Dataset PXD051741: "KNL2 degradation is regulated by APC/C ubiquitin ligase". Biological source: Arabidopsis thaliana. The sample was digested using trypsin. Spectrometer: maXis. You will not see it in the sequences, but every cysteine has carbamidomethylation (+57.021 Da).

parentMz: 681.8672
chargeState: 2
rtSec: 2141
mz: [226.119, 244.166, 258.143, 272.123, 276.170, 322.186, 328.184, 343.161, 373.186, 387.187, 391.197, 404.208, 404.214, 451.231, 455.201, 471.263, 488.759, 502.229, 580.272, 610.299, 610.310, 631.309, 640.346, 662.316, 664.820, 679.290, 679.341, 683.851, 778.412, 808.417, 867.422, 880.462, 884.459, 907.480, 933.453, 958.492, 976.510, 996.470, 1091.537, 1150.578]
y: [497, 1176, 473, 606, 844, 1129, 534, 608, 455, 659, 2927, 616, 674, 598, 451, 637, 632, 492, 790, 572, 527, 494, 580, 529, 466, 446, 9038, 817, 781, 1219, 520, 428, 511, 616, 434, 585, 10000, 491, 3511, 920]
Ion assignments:
y(3) +QEK 404.214
y(6) +YQL 808.417
y(7) +V 907.480
y(9) +DQ 1150.578
b(3) +IVD 328.184
y(2)-H2O 258.143
y(3)-NH3 387.187
Candidate sequences:
* IVDQVYQLQEK (probable)
PTMs: none
Precursor mass error: +0.6 ppm
Cleavages seen: 5 of 10
Stretches of unproven order: I1-V2, Y6-L8, Q9-K11